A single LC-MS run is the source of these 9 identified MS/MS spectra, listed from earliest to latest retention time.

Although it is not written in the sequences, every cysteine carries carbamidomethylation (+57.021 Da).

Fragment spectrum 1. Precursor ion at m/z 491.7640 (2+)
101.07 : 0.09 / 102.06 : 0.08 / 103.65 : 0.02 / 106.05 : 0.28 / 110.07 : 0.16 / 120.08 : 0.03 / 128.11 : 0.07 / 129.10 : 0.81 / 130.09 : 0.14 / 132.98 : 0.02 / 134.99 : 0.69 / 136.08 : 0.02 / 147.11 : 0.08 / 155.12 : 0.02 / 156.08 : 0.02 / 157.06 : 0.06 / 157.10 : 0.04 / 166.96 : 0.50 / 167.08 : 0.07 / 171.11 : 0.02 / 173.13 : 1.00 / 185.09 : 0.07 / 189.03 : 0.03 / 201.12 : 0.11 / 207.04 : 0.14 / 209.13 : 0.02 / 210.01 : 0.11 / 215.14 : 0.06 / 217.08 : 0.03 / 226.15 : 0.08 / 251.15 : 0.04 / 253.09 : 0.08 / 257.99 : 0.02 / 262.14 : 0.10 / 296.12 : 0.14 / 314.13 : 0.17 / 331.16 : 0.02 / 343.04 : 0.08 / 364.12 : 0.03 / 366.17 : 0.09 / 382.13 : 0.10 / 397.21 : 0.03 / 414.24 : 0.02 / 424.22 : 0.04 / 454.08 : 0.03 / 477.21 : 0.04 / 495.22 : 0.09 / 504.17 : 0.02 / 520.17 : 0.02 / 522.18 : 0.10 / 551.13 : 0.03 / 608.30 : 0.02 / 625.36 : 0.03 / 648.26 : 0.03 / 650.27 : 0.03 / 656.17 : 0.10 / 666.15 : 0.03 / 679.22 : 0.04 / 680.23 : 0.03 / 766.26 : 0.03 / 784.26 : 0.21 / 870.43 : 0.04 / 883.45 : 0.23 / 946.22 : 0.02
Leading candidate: IEDHLIDK
Probability correct: 90%
Bonds covered: 5 of 7
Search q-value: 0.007
Observed mass: 981.513 Da
Peak identities:
immonium E	102.06
immonium H	110.07
y1-H2O	129.10
y1-NH3	130.09
y1	147.11
a2	215.14
y2	262.14
b4-H2O	477.21
b4	495.22
b5	608.30
y5	625.36

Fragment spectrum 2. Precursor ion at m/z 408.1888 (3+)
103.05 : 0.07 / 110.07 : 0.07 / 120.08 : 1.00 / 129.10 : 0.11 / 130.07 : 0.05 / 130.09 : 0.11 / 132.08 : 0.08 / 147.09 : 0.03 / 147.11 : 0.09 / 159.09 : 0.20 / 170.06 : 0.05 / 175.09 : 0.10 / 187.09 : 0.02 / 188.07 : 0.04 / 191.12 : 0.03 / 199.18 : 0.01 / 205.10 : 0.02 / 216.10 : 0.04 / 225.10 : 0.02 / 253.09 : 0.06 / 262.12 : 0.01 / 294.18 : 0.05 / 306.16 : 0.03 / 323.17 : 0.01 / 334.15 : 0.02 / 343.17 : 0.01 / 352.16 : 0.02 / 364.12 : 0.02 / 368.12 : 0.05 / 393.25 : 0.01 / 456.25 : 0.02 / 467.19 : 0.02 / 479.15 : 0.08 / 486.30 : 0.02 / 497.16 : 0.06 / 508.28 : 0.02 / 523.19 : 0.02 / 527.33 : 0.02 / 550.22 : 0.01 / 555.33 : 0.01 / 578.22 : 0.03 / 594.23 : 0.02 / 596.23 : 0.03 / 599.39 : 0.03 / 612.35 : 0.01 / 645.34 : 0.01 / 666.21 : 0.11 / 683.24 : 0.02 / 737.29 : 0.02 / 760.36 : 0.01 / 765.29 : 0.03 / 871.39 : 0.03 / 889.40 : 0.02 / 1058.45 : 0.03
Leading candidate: FWEDHDVFK
Probability correct: 99%
Bonds covered: 7 of 8
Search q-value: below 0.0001
Observed mass: 1221.545 Da
Peak identities:
immonium H	110.07
immonium F	120.08
y1-H2O	129.10
y1-NH3	130.09
y1	147.11
immonium W	159.09
int DH-CO	225.10
int DH	253.09
y2	294.18
a2	306.16
y5++	323.17
b2	334.15
int HDV	352.16
int DHD	368.12
y3	393.25
int DHDV	467.19
int EDHD	497.16
y4	508.28
b4	578.22
y5	645.34
y6	760.36
y7-H2O	871.39
y7	889.40

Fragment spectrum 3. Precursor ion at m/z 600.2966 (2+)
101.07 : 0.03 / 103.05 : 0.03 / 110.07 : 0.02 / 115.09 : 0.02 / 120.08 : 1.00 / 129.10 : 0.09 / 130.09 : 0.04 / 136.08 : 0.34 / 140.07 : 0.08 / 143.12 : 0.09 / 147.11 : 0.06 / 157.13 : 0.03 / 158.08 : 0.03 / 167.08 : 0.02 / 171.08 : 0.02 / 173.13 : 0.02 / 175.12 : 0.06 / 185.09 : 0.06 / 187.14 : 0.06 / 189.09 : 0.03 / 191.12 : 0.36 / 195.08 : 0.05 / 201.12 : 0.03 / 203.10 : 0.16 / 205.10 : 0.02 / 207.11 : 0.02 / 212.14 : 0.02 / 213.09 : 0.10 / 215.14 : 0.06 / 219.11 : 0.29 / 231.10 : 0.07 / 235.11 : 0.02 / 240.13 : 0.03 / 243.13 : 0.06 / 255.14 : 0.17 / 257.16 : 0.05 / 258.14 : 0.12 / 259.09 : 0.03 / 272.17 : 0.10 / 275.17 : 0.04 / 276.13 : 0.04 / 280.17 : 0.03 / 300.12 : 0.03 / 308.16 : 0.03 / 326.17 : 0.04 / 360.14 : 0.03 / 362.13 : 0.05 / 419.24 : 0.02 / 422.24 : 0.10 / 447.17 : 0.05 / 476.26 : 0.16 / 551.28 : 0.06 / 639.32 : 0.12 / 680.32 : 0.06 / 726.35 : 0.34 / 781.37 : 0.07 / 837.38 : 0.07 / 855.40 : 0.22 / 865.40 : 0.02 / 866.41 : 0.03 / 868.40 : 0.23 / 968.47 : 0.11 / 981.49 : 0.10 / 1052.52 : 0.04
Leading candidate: FALSTEEFQK
Probability correct: 90%
Bonds covered: 9 of 9
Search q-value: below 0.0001
Observed mass: 1198.579 Da
Peak identities:
immonium Q	101.07
immonium F	120.08
y1-H2O	129.10
y1-NH3	130.09
y1	147.11
int ST-H2O	171.08
int LS-CO	173.13
int ST	189.09
a2	191.12
int LS	201.12
b2	219.11
y2-H2O	257.16
y2-NH3	258.14
y2	275.17
int FQ	276.13
int TEE	360.14
y3	422.24
int STEE	447.17
y4	551.28
y5	680.32
y6	781.37
y7	868.40
y8	981.49
y9	1052.52
Looks chimeric with: ETLESYGFPR (2+, m/z 599.79): y1 175.12, b2 231.10, y2 272.17, y3 419.24, y4 476.26, y5 639.32, y6 726.35, y7 855.40

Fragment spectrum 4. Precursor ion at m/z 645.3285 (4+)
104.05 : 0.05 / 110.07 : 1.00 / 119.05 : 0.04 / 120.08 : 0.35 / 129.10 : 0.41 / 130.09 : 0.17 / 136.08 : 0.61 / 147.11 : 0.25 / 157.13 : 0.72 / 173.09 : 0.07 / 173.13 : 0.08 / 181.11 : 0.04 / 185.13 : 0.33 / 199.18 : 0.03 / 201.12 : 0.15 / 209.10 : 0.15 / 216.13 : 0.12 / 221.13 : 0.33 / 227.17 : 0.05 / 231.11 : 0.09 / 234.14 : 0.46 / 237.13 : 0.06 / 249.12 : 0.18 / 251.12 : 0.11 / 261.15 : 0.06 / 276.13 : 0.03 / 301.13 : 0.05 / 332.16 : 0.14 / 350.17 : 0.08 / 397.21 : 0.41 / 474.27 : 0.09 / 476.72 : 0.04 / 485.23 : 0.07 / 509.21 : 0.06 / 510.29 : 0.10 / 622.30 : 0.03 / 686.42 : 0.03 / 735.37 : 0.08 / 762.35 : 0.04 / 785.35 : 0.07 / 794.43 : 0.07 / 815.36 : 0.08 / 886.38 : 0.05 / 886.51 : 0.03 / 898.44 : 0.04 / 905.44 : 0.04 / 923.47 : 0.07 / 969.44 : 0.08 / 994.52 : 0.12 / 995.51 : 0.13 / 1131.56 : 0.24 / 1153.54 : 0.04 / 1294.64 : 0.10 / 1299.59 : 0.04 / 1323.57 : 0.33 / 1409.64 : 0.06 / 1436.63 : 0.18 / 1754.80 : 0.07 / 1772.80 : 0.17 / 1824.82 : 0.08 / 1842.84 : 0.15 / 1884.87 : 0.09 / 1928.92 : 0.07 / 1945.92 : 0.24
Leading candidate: LATFTVHADNTIYHAEGNIIYSK
Probability correct: 99%
Bonds covered: 10 of 22
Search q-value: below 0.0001
Observed mass: 2577.285 Da
Peak identities:
immonium H	110.07
immonium F	120.08
y1-H2O	129.10
y1-NH3	130.09
immonium Y	136.08
y1	147.11
a2	157.13
int AT	173.09
int TV-CO	173.13
int HA-CO	181.11
b2	185.13
int II-CO	199.18
int TV	201.12
int HA	209.10
y2-H2O	216.13
int TF-CO	221.13
int II	227.17
int TF-H2O	231.11
y2	234.14
int VH	237.13
int TF	249.12
int YH	301.13
int TFT-H2O	332.16
int TFT	350.17
y3	397.21
y4	510.29
y7	794.43
y8	923.47
y9	994.52
y11	1294.64
y17-NH3	1928.92
y17	1945.92

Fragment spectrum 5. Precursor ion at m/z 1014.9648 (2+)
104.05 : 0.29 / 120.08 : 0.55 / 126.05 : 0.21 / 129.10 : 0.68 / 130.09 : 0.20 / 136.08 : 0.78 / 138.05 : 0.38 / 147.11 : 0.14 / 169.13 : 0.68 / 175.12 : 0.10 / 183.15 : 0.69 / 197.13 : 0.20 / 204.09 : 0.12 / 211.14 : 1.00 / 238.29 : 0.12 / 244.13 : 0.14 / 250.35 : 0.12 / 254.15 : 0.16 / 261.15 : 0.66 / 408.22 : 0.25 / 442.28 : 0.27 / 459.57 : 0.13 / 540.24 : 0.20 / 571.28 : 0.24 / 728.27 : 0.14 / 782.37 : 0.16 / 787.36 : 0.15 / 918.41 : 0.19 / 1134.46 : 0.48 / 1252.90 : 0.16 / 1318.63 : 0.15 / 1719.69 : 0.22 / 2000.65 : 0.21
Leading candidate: LPVGGNDEITDMSEYFNK
Probability correct: 99%
Bonds covered: 9 of 17
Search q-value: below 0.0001
Observed mass: 2027.915 Da
Peak identities:
immonium M	104.05
immonium F	120.08
y1-H2O	129.10
y1-NH3	130.09
immonium Y	136.08
y1	147.11
int PV-CO	169.13
a2	183.15
int PV	197.13
b2	211.14
y2-NH3	244.13
int PVG	254.15
y2	261.15
y3	408.22
int PVGGND	540.24
y4	571.28
b8	782.37
y6	787.36
y7	918.41
y9	1134.46

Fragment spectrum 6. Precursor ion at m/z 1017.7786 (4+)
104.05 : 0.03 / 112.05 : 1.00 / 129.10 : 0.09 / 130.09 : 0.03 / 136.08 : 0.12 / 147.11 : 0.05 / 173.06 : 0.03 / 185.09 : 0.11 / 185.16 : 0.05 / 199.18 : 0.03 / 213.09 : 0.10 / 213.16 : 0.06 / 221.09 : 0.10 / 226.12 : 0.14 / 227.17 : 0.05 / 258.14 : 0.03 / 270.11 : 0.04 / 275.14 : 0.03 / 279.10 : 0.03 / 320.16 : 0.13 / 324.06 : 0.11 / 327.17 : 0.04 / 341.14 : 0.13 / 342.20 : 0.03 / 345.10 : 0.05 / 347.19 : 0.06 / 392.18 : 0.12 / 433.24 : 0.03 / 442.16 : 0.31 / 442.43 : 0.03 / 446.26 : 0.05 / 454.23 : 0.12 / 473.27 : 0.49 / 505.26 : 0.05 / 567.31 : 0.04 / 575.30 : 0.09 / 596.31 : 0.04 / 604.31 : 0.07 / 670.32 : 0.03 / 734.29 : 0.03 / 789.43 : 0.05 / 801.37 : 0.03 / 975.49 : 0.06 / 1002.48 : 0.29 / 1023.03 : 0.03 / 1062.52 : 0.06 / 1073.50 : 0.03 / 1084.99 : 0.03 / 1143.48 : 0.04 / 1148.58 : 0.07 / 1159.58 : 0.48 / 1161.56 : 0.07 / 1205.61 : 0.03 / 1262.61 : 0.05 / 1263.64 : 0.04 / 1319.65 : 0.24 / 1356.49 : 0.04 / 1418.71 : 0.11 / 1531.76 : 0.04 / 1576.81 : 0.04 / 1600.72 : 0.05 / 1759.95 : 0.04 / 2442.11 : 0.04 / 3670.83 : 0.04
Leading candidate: YGVIYLLNNHQLFKPQDIIVVPDGGDPSGETIEVAEK
Probability correct: 90%
Bonds covered: 13 of 36
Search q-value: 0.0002
Observed mass: 4067.085 Da
Peak identities:
y1-H2O	129.10
y1-NH3	130.09
immonium Y	136.08
y1	147.11
b2	221.09
y2-H2O	258.14
int PDG	270.11
b3	320.16
int PQD	341.14
int DII	342.20
int DGGD	345.10
y3	347.19
b4	433.24
int PDGGD	442.16
y4	446.26
int PQDI	454.23
y5	575.30
b5	596.31
y7	789.43
y9	975.49
y10	1062.52
y11	1159.58
y16	1600.72

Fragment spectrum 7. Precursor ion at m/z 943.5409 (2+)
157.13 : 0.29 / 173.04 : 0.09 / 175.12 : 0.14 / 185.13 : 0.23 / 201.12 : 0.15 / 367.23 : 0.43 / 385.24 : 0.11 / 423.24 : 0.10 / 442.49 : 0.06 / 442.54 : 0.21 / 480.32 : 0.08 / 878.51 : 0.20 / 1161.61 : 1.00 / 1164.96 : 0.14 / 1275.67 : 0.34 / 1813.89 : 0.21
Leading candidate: AILSLINPADQTLLFTR
Probability correct: 90%
Bonds covered: 7 of 16
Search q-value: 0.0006
Observed mass: 1885.067 Da
Peak identities:
a2	157.13
y1	175.12
b2	185.13
int LS	201.12
b4-H2O	367.23
b4	385.24
y3	423.24
b5-H2O	480.32
y7	878.51
y10	1161.61
y11	1275.67

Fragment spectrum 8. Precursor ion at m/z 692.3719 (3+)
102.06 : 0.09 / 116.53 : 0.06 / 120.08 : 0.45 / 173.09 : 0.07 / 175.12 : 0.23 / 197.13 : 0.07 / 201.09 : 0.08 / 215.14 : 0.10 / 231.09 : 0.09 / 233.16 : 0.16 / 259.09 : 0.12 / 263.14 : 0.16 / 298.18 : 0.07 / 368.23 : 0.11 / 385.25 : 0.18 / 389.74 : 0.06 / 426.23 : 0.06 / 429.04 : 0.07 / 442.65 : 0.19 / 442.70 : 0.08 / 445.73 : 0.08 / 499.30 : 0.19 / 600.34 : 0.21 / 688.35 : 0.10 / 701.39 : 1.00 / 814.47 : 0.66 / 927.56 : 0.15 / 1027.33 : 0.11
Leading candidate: IFDSGSVIAEEILTTNPLR
Probability correct: 90%
Bonds covered: 7 of 18
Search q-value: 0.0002
Observed mass: 2074.094 Da
Peak identities:
immonium E	102.06
immonium F	120.08
int AE-CO	173.09
y1	175.12
int LT-H2O	197.13
int AE	201.09
int LT	215.14
a2	233.16
int EE	259.09
y3-NH3	368.23
y3	385.25
int TNPL	426.23
y4	499.30
y5	600.34
y6	701.39
y7	814.47
y8	927.56

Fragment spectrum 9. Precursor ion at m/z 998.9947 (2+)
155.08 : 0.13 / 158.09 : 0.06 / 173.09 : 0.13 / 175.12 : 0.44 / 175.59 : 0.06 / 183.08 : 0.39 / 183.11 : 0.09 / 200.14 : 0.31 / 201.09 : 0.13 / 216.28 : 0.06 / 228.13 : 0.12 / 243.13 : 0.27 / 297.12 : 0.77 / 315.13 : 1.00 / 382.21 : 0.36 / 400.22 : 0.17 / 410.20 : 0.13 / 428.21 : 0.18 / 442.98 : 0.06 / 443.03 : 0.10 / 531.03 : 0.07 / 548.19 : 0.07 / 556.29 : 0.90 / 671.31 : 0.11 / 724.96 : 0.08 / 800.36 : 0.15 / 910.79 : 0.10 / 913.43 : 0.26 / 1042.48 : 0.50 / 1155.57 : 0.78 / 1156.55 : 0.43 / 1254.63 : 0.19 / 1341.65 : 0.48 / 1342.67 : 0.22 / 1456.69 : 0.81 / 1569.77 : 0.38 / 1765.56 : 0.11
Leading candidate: EANILDSVIEIEDYAFR
Probability correct: 99%
Bonds covered: 13 of 16
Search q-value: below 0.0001
Observed mass: 1995.975 Da
Peak identities:
y1-NH3	158.09
a2	173.09
y1	175.12
b2-H2O	183.08
int NI-CO	200.14
b2	201.09
int NI	228.13
int IE	243.13
b3-H2O	297.12
b3	315.13
a4	400.22
b4-H2O	410.20
b4	428.21
y4	556.29
y5	671.31
y6	800.36
y7	913.43
y8	1042.48
y9	1155.57
y10	1254.63
y11	1341.65
y12	1456.69
y13	1569.77

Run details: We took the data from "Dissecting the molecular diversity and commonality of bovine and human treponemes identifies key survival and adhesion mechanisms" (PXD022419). The sample: material: cell pellet. Cleaved with trypsin. Run on Q Exactive.